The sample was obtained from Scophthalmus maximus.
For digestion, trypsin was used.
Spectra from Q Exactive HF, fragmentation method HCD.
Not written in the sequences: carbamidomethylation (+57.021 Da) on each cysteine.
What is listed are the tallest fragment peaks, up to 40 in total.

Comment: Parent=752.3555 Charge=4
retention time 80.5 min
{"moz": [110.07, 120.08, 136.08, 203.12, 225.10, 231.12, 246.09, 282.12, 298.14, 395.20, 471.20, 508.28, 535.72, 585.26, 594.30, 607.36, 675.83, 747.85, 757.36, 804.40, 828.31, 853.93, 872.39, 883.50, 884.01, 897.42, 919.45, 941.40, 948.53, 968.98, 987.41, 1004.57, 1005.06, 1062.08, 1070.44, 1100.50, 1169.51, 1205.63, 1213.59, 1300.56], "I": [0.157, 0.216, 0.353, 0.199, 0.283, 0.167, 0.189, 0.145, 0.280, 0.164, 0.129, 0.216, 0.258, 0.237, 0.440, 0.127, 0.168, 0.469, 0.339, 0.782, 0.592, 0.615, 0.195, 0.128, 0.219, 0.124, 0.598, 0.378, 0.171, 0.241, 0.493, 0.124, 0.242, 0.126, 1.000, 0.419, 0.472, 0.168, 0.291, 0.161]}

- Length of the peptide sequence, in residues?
  Peptide length = 26 residues.

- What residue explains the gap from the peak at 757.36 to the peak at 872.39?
  The observed gap, 115.03, agrees with the residue mass of aspartate (D), 115.03.

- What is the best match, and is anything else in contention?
  SHPDEFDLEVMVLGSHLIDDYGNTFR, probability 99%

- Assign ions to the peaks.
  immonium H (110.07), immonium F (120.08), immonium Y (136.08), int. VM-CO (203.12), b2 (225.10), int. VM (231.12), int. GSH (282.12), int. LGSH (395.20), b8++ (471.20), b9++ (535.72), b10++ (585.26), y5 (594.30), y11++ (675.83), y13++ (747.85), y6 (757.36), y14++ (804.40), b7 (828.31), y15++ (853.93), y7 (872.39), y16++ (919.45), b8 (941.40), y17++ (968.98), y8 (987.41), b9 (1070.44), y9 (1100.50), b10 (1169.51), y10 (1213.59), b11 (1300.56)

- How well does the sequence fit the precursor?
  The calculated m/z is 752.3539, so the error is +2.1 ppm.

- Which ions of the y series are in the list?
  y5, y6, y7, y8, y9, y10, y11, y13, y14, y15, y16 and y17.

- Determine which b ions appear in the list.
  b2, b7, b8, b9, b10 and b11.